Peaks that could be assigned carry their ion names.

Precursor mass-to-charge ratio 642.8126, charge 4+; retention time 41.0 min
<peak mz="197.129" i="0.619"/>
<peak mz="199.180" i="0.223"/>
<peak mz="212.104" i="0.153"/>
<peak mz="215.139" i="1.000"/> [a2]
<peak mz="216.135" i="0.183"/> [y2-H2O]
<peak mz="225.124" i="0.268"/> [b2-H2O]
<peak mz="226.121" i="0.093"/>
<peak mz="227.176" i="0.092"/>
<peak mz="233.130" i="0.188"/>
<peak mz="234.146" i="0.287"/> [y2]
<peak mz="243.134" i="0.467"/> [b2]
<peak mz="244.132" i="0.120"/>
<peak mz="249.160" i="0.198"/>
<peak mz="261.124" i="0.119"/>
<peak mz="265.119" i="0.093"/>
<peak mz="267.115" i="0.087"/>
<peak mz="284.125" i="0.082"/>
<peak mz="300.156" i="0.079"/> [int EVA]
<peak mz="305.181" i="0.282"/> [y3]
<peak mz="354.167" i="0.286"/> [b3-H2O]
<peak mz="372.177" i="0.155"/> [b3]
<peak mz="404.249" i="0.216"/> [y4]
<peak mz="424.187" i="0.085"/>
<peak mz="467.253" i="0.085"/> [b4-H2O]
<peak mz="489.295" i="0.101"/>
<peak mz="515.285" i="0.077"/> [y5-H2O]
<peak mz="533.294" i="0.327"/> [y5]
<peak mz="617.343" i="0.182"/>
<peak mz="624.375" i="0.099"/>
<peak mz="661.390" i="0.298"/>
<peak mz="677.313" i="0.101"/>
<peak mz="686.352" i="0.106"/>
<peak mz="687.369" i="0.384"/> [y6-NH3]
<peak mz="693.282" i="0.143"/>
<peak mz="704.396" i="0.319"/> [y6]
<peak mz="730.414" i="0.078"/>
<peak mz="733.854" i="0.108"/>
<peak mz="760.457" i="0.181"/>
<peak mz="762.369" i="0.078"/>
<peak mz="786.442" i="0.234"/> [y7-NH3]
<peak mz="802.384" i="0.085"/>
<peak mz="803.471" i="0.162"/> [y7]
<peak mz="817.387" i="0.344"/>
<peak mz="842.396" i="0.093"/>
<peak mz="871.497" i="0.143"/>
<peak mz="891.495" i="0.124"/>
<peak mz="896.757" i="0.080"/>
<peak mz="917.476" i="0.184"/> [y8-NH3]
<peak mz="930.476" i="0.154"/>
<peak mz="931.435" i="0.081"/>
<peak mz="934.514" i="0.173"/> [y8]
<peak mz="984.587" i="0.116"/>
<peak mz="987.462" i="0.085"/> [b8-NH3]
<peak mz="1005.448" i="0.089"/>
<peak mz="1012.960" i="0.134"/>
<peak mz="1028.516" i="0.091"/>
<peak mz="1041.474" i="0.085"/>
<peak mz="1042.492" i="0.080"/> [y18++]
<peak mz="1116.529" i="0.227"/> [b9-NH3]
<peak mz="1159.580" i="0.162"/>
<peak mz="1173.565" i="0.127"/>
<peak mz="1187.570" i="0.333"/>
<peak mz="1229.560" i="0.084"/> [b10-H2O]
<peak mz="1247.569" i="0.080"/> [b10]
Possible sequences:
* EIELEDKFENMGAQMVK(carb)EVASK (0.75)
* EIELEDK(carb)FENMGAQMVKEVASK (0.05)
The fragments leave the site open.
Precursor neutral mass: 2567.221 Da

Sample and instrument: Proteins were subjected to digestion with trypsin. Instrument: Q Exactive; fragmentation: HCD.